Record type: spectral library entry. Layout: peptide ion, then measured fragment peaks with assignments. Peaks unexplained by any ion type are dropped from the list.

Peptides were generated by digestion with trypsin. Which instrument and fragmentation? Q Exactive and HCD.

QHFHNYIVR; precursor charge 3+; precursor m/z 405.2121
110.072[100] [Imm-H]
120.081[41] [Imm-F]
136.076[75] [Imm-Y]
175.119[59] [y1]
248.114[25] [b2-H2O]
249.098[38] [b2-NH3]
266.624[16] [b4-H2O++]
267.117[20] [b4-NH3++]
274.188[87] [y2]
285.136[20] [HF internal]
323.647[29] [b5-H2O++]
324.141[27] [b5-NH3++]
387.273[72] [y3]
395.182[17] [b3-H2O]
399.541[20] [prec-NH3+++]
401.222[21] [y6++]
550.337[45] [y4]
664.380[51] [y5]
Probability correct: 0.99

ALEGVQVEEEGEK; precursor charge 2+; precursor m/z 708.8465
101.071[11] [Imm-Q]
102.056[19] [Imm-E]
129.103[16] [y1-H2O]
147.113[18] [y1]
157.134[100] [a2]
185.129[72] [b2]
187.072[18] [EG internal]
333.179[11] [y3]
371.194[17] [b4]
462.222[12] [y4]
591.267[17] [y5]
720.304[41] [y6]
819.374[49] [y7]
929.432[14] [y8-H2O]
930.408[34] [y8-NH3]
947.433[63] [y8]
1046.506[18] [y9]
1103.527[63] [y10]
1214.562[13] [y11-H2O]
1232.565[43] [y11]
Probability correct: 0.99

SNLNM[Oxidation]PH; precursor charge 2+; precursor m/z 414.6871
110.072[40] [Imm-H]
156.077[51] [y1]
174.087[14] [a2]
185.056[22] [b2-NH3]
202.083[83] [b2]
235.119[29] [y2-H2O]
253.130[100] [y2]
514.208[34] [y4]
563.298[18] [y5-CH4SO]
627.292[22] [y5]
Probability correct: 0.98